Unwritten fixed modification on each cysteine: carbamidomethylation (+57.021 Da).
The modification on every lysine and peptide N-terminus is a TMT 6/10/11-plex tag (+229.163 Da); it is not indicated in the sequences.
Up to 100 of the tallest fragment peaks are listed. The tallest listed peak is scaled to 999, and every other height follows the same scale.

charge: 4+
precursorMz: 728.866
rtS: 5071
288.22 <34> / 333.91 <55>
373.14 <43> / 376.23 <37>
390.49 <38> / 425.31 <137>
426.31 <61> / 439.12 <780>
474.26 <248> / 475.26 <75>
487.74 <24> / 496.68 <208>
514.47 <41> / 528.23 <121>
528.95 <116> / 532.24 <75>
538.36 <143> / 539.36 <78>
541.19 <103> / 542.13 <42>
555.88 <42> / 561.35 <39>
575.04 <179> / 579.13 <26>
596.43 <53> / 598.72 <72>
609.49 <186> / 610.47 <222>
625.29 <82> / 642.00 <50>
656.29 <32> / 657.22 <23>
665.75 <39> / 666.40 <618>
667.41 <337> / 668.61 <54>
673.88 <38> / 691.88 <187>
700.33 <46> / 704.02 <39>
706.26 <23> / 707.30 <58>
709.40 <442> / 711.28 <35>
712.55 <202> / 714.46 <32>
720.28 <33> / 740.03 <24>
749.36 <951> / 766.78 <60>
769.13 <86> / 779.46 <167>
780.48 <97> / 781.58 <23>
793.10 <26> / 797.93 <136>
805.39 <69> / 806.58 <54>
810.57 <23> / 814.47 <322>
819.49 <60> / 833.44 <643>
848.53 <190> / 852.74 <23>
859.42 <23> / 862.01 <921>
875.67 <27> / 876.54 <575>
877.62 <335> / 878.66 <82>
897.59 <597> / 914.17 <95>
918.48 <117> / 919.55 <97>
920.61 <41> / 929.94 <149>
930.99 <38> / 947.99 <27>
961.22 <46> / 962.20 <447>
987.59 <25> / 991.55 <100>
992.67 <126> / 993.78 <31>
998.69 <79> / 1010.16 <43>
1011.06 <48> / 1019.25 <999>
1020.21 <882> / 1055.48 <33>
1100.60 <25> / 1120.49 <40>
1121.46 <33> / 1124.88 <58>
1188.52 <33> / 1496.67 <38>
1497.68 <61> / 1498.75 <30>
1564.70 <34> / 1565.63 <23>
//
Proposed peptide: EDPAYLHYYDPAGAEDPLGAIHLR - very high, 99%
Modifications: only the fixed ones
Intensity explained: 37%
From protein: Pleckstrin (PLEK, P08567)
Precursor neutral mass: 2911.435 Da
Peak identities: 288.22 y_2, 425.31 y_3, 439.12 y_8^2, 474.26 b_2, 475.26 b_2 M+1, 528.23 b_7^2, 538.36 y_4, 596.43 y_11^2, 609.49 y_5, 625.29 y_12^2 or b_4-17, 666.40 y_6, 667.41 y_6 M+1, 779.46 y_7, 780.48 y_7 M+1, 805.39 b_5, 876.54 y_8, 877.62 y_8 M+1, 918.48 b_6, 929.94 y_17^2, 991.55 y_9, 1019.25 b_16^2, 1055.48 b_7, 1496.67 b_10

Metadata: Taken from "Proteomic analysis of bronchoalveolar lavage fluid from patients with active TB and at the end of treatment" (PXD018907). Species of origin: Homo sapiens. Exploratory study of the host proteome in bronchoalveolar lavage fluid supernatant from tuberculosis patients, comparing active pretreatment TB cases with clinically cured patients at the end of standard 6-month therapy (one of whom later relapsed). All ten patient samples were multiplexed in a single TMT 10-plex set and fractionated into 10 fractions before LC-MS. The sample: material: bronchoalveolar lavage fluid supernatant; mixed groups: active TB pretreatment and end of treatment in one TMT set; extract: albumin and IgG depleted, C18 StageTip fractionated peptides; fraction: fraction 3. Digestion of the proteins employed trypsin. The measurements used Orbitrap Fusion Lumos as the mass spectrometer and CID for fragmentation. The fragment scans are low resolution (about ±0.5 m/z).